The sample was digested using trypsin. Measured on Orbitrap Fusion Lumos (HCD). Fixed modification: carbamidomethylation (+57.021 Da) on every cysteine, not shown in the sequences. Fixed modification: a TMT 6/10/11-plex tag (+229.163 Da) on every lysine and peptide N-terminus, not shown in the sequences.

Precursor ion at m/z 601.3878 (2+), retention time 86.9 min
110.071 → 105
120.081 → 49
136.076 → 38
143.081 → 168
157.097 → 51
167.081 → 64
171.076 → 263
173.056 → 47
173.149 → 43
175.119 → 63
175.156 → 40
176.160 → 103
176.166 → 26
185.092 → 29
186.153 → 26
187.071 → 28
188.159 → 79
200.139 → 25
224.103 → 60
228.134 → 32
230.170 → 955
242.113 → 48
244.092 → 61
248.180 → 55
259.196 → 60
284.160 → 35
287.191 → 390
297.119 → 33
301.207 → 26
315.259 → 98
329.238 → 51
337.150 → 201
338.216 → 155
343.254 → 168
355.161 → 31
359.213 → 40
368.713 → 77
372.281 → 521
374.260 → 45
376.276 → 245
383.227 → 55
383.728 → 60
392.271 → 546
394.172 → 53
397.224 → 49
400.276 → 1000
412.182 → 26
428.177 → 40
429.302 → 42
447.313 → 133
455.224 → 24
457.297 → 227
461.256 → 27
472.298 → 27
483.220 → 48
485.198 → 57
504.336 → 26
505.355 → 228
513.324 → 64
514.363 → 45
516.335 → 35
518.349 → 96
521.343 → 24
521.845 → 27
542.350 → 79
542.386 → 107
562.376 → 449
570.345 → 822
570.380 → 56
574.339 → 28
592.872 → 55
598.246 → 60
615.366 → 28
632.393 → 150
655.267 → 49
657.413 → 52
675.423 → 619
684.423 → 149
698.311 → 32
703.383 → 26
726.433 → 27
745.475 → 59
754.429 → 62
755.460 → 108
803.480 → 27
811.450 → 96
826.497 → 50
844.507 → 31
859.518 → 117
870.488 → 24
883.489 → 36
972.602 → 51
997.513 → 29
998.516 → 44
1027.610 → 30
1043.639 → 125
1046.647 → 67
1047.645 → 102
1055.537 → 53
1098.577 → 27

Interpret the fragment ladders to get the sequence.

Precursor: m/z 601.3878; charge: 2+; neutral mass: 1200.761 Da.

y fragments, read from the C-terminus, starting with one water and one proton (19.018):
y1 376.276: +357.258 = K(+229.16)
y2 447.313: +71.037 = A
y3 518.349: +71.036 = A
y4 632.393: +114.044 = N
y5 745.475: +113.082 = L/I
y6 859.518: +114.043 = N
What remains between the final y ion and the whole peptide (MH+)? 342.25 = L/I with the terminal +229.16

b ions: N-terminus first, starting mass one proton (1.007):
b1 343.254: +342.247 = L/I with the terminal +229.16
b2 457.297: +114.043 = N
b3 570.380: +113.083 = L/I
b4 684.423: +114.043 = N
b5 755.460: +71.037 = A
b6 826.497: +71.037 = A
Subtract the last b ion from the whole peptide (MH+, less water): 357.26 = K(+229.16)

The peptide assignment is LNINAAK, for which the calculated mass is 1200.760 Da. These steps cannot tell L from I.

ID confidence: 99%
Ions assigned: intact tag = 230.170; y1 = 376.276; b2 = 457.297; b1 = 343.254; y4 = 632.393; b4 = 684.423; y2 = 447.313; y6 = 859.518; b5 = 755.460; a3 = 542.386; a1 = 315.259; y3 = 518.349; y5 = 745.475; b3 = 570.380; precursor-NH3++ = 592.872; b6 = 826.497; a2 = 429.302; y4-NH3 = 615.366